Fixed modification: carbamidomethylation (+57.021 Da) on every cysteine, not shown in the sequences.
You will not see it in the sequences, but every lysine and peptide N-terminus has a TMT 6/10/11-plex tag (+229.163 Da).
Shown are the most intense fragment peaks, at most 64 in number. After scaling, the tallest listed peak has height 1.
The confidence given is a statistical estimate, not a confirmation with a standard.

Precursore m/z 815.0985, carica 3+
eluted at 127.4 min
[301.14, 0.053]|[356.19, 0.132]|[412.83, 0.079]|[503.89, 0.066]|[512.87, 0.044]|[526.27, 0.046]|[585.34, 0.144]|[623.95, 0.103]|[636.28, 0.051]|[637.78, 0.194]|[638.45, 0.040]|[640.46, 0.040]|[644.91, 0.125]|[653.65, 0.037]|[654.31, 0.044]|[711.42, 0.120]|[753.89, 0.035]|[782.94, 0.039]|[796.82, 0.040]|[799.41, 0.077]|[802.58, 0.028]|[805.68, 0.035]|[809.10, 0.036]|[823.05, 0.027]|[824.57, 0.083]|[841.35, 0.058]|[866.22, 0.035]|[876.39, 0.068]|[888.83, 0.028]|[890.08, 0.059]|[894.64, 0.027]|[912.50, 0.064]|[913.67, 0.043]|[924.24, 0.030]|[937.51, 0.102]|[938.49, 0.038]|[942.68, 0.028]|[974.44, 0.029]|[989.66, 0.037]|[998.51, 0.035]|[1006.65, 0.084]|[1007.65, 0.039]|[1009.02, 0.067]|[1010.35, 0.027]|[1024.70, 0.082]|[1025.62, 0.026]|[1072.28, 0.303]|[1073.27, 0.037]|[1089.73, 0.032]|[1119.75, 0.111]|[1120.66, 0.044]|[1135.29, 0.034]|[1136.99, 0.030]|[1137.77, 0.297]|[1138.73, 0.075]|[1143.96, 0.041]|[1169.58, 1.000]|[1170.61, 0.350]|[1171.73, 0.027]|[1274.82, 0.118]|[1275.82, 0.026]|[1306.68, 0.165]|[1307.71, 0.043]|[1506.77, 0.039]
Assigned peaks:
  636.28 y5+
  799.41 y6+ +Y
  912.50 y7+ +L
  1169.58 y9+ +PC
  585.34 y9++
  1306.68 y10+ +H
  1506.77 y12+ +SL
  753.89 y12++
  1072.28 y18++
  301.14 b1+ +A
  526.27 b3+ +PQ
  711.42 b5+ +QG
  356.19 b5++
  824.57 b6+ +L
  937.51 b7+ +L
  1024.70 b8+ +S
  1137.77 b9+ +L
  1274.82 b10+ +H
  637.78 b10++
  823.05 b13++ +PCL
  998.51 b16++ +YST
  1135.29 b18++ +LC
  644.91 y10-H2O++
  1006.65 b8-H2O+
  1119.75 b9-H2O+
  913.67 y7+ isotope
  938.49 b7+ isotope
  1025.62 b8+ isotope
  1138.73 b9+ isotope
  1170.61 y9+ isotope
  1275.82 b10+ isotope
  1307.71 y10+ isotope
Peptide: APQQGLLSLHPCLYSTLCR - 0.99
Molecular formula: C104[13C]4H176N29[15N]O30S2
Calculated monoisotopic mass: 2442.2715 Da
Precursor mass error: +0.9 ppm
Intensity explained: 75%
Backbone bonds with an ion: 13 of 18
Protein match: Laminin subunit alpha-5 (LAMA5, O15230)
Location: 1134-1152
Organism: Homo sapiens
Precursor neutral mass: 2442.274 Da
Residues the ladder does not order: P2-Q3, Q4-G5, P11-C12, S15-T16, L17-C18

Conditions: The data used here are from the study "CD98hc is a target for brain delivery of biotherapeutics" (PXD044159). This one is from Homo sapiens. Proteolysis: trypsin. How were the spectra acquired? On Orbitrap Fusion, using CID. Expect fragment mass errors of up to 0.5 m/z.